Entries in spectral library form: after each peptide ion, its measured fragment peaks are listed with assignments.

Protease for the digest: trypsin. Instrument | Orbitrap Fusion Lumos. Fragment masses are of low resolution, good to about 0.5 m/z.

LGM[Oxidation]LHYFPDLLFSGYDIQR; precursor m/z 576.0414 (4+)
120.2 ... 60.2 (immonium F)
136.3 ... 33.4 (immonium Y)
175.2 ... 9.4 (y1)
193.2 ... 6.9
199.3 ... 6.7
201.3 ... 6.4
213.3 ... 7.5
274.3 ... 7.0
303.3 ... 11.8 (y2)
326.3 ... 6.6
347.7 ... 6.5 (y5++)
416.4 ... 24.2 (y3)
440.1 ... 10.7 (b7++)
514.0 ... 21.1
527.5 ... 8.1
531.3 ... 43.9 (y4)
532.3 ... 9.8 (y4 M+1)
545.8 ... 100.0 (b9++)
546.5 ... 56.2
548.4 ... 7.0
558.3 ... 8.3
570.4 ... 11.2
583.4 ... 9.0
588.5 ... 30.2
589.4 ... 7.1
602.6 ... 95.6 (b10++)
603.5 ... 8.4
644.7 ... 11.9
645.5 ... 9.4
658.8 ... 18.1 (b11++)
659.5 ... 18.0
690.4 ... 13.4
694.3 ... 18.1 (y5)
696.5 ... 6.7
751.4 ... 29.3 (y6)
752.4 ... 9.9 (y6 M+1)
838.4 ... 36.0 (y7)
839.4 ... 12.5 (y7 M+1)
878.5 ... 10.7 (b7)
985.5 ... 11.4 (y8)
Est. probability: 99%